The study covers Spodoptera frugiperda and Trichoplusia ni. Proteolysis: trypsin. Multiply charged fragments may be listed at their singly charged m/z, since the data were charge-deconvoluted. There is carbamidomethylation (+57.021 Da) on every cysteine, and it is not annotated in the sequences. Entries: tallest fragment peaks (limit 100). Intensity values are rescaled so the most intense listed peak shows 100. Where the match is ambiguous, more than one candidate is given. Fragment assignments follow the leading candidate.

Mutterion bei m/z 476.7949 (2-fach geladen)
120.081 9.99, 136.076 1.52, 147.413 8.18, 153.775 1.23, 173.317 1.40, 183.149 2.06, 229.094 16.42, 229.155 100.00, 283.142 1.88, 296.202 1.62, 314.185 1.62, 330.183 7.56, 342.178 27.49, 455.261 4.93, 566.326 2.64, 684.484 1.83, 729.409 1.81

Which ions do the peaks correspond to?
229.155 -> y2; 229.094 -> b2; 342.178 -> b3; 455.261 -> b4; 314.185 -> a3

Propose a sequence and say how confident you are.
#1 NNLLIGVPI | secure

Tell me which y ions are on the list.
y2.

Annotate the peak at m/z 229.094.
Peak m/z 229.094 -> b2: the first 2 residues (NN), charge 1+.